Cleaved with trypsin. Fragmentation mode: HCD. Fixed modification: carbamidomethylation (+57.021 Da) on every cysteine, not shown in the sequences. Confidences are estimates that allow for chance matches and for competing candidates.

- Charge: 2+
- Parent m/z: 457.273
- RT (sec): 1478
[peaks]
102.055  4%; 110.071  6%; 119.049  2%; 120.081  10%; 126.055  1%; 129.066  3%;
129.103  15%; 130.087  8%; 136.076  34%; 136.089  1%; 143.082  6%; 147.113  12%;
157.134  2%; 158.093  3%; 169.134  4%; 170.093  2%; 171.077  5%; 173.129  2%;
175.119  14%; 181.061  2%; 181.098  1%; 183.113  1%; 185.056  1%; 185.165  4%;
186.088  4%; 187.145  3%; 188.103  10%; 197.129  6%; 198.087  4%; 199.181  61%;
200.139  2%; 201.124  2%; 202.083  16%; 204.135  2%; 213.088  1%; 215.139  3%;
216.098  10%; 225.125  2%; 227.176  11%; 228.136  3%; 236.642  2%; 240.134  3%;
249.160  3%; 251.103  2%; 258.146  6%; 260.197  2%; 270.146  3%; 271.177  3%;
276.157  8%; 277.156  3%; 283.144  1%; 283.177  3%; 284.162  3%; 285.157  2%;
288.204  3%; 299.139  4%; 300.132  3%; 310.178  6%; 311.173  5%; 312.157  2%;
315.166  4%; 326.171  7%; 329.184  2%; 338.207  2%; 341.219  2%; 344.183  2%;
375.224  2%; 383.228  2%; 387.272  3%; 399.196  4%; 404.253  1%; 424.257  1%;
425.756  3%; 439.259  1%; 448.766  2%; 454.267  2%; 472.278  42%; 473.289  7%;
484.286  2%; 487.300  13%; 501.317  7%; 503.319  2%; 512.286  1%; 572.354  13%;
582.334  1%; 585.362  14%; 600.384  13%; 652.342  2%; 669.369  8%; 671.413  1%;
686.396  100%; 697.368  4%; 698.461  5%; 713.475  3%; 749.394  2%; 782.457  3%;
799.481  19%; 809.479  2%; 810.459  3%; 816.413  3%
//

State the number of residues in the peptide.
It contains 8 residues.

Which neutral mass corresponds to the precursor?
912.531 Da, calculated as (m/z − 1.00728) × 2.

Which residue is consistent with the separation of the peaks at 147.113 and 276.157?
The match is glutamate (E): gap 129.044, residue mass 129.043.

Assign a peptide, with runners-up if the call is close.
NTLIPVEK, 99%

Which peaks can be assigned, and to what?
472.278 y4+, 129.103 y1-H2O+, 585.362 y5+, 147.113 y1+, 188.103 a2+, 216.098 b2+, 276.157 y2+, 130.087 y1-NH3+, 326.171 internal-PVE, 258.146 y2-H2O+, 311.173 b3-H2O+, 102.055 imm E, 198.087 b2-H2O+, 312.157 b3-NH3+, 329.184 b3+, 375.224 y3+, 236.642 y4++, 454.267 y4-H2O+, 439.259 internal-IPVE, 424.257 b4-H2O+
Further peaks fit a co-eluting peptide: IINANVLR, 2+, precursor 456.79. Ions: 175.119 y1+, 227.176 b2+, 288.204 y2+, 341.219 b3+, 387.272 y3+, 501.317 y4+, 572.354 y5+, 686.396 y6+, 799.481 y7+